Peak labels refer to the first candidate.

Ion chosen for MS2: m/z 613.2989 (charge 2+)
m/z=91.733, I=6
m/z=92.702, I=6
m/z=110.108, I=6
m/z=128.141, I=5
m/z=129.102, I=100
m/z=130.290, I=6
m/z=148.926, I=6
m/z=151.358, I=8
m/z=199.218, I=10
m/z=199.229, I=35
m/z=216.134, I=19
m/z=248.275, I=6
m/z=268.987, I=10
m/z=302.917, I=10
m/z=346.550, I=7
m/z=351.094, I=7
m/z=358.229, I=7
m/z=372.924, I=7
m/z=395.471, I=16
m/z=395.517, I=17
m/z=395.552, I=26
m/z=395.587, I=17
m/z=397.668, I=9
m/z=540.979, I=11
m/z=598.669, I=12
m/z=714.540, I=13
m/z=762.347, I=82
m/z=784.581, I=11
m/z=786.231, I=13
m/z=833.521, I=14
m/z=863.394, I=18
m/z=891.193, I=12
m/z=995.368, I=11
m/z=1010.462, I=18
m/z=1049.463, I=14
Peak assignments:
762.347 → y6
863.394 → y7 +T
1010.462 → y8 +F
216.134 → b2 +SK
129.102 → y1-H2O
Candidates, best first:
1) SKFTPEQC(+57.02)TK (confidence 90%)
Modifications: carbamidomethylation on C8
Molecular formula: C52H84N14O18S
Intensity explained: 41%
Cleavages seen: 3 of 9
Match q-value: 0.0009
From protein: Class II fructose-1,6-bisphosphate aldolase (fba, A0A0B7GVL6)
Position in protein: 194-203
Observed mass: 1224.583 Da

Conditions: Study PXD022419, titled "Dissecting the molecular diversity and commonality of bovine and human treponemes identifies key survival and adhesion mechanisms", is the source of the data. The sample: organism: Treponema phagedenis; material: cell pellet. The proteins had been digested by trypsin. Tandem mass spectra were obtained on Q Exactive.